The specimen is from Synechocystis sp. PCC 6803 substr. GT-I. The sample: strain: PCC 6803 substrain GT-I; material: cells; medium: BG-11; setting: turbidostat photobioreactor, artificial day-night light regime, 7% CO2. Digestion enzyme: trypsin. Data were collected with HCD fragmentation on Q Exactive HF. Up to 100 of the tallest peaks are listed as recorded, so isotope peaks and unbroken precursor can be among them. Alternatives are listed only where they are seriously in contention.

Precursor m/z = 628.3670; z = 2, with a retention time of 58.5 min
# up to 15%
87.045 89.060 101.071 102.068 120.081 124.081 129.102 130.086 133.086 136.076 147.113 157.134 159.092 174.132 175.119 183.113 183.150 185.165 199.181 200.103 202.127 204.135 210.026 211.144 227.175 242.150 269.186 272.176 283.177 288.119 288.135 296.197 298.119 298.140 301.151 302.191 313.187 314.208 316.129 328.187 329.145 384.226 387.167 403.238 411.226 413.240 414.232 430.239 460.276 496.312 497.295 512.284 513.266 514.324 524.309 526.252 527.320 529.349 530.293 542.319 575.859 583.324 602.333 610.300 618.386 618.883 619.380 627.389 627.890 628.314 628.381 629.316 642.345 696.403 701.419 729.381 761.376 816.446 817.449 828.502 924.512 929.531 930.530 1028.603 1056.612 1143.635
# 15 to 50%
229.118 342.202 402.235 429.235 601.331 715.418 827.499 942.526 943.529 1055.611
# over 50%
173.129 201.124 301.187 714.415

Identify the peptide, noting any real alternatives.
SLLDILAQTPGK (confidence 0.99)

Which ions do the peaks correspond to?
101.07 immonium Q, 129.10 y1-18, 130.09 y1-17, 147.11 y1, 173.13 a2, 174.13 a2 isotope, 183.11 b2-18, 199.18 int LL-28, 200.10 int AQ, 201.12 b2, 202.13 b2 isotope, 204.14 y2, 227.18 int LL, 283.18 y3-18, 296.20 b3-18, 301.15 int AQT, 301.19 y3, 302.19 y3 isotope, 313.19 int LAQ, 314.21 b3, 342.20 int LLD, 384.23 y4-18, 402.24 y4, 403.24 y4 isotope, 411.23 b4-18, 413.24 int DILA, 414.23 int LAQT, 429.24 b4, 430.24 b4 isotope, 512.28 y5-18, 513.27 y5-17, 514.32 a5, 524.31 b5-18, 530.29 y5, 542.32 b5, 583.32 y6-18, 601.33 y6, 602.33 y6 isotope, 696.40 y7-18, 714.42 y7, 715.42 y7 isotope, 827.50 y8, 828.50 y8 isotope, 924.51 y9-18, 942.53 y9, 943.53 y9 isotope, 1055.61 y10, 1056.61 y10 isotope
Apparently also in the isolation window: LDVLDQLAEIK/2 at m/z 628.86, with 229.12 b2, 328.19 b3, 460.28 y4, 701.42 y6, 816.45 y7, 929.53 y8, 1028.60 y9